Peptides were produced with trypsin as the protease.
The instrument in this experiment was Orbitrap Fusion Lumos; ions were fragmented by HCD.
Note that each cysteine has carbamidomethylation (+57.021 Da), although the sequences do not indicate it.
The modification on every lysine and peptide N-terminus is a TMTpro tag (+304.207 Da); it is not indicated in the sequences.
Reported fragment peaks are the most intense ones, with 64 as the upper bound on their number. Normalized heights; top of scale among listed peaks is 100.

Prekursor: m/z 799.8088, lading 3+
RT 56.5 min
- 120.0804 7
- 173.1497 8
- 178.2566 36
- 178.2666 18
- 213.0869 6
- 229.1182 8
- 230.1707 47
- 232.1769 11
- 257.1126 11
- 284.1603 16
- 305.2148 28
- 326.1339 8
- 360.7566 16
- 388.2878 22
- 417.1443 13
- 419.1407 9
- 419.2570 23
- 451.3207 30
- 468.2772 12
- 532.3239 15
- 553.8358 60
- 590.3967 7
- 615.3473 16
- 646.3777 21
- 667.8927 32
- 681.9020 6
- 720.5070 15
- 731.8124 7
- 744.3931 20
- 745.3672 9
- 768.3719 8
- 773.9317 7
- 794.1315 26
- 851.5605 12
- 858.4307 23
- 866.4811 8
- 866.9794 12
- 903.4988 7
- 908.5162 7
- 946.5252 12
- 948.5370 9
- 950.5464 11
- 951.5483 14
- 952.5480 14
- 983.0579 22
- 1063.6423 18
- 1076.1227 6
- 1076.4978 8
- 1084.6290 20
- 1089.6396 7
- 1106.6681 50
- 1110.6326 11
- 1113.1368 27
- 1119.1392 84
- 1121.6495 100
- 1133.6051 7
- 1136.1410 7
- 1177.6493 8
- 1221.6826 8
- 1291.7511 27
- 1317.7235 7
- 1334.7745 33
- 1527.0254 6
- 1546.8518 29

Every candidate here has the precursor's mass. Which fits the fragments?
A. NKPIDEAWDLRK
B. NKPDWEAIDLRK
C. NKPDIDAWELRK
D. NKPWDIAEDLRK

NKPDIDAWELRK, labeled C. b and y ions with a match: 8 for A, 11 for B, 17 for C and 8 for D.

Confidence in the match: 99%
What each peak is:
553.8358 y6^2
1106.6681 y6
1334.7745 y8
667.8927 y8^2
451.3207 y1
1546.8518 y10
305.2148 tag ion
1291.7511 b6
794.1315 parent-17^3
419.2570 b1
646.3777 b6^2
1063.6423 b4
360.7566 y3^2
532.3239 b4^2
720.5070 y3
851.5605 b2
1221.6826 y7
1089.6396 y6-17
590.3967 y2-17
773.9317 y10^2
681.9020 b7^2